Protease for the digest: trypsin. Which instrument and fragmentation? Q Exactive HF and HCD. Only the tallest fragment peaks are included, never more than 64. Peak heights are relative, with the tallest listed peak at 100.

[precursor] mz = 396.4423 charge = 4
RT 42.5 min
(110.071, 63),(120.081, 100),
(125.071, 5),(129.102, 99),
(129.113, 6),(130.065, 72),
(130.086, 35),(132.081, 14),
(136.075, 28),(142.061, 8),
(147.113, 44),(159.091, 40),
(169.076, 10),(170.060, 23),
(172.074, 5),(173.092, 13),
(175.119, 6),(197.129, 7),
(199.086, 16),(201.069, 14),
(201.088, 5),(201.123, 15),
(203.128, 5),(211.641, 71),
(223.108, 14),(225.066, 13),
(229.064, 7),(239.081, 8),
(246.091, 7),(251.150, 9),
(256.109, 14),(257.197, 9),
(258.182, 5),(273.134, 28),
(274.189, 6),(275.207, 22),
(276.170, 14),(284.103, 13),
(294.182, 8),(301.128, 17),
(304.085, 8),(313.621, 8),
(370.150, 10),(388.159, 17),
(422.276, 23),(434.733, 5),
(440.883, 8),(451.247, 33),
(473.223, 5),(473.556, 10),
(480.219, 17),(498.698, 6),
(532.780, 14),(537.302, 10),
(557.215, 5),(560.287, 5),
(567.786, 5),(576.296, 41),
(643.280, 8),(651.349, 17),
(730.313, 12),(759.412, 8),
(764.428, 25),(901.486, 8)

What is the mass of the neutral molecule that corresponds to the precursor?
First m/z − 1.00728, then × 4: 1581.740 Da.

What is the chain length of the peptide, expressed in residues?
Its length is 12 residues.

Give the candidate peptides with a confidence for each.
MNWSYHLNDFKK [secure]

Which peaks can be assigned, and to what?
110.071 Imm-H, 120.081 Imm-F, 129.102 y1-H2O, 130.086 y1-NH3, 136.075 Imm-Y, 147.113 y1, 159.091 Imm-W, 203.128 y3-NH3^2, 211.641 y3^2, 229.064 b2-NH3, 246.091 b2, 251.150 HL internal, 257.197 y2-H2O, 258.182 y2-NH3, 273.134 NW-CO internal, 275.207 y2, 276.170 FK internal, 301.128 NW internal, 370.150 NWS-H2O internal, 388.159 NWS internal, 422.276 y3, 451.247 y7^2, 480.219 HLND internal, 532.780 y8^2, 537.302 y4, 567.786 y9-NH3^2, 576.296 y9^2, 651.349 y5, 764.428 y6, 901.486 y7

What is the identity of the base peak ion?
The ion at m/z 120.081 is Imm-F, corresponding to the immonium ion of phenylalanine.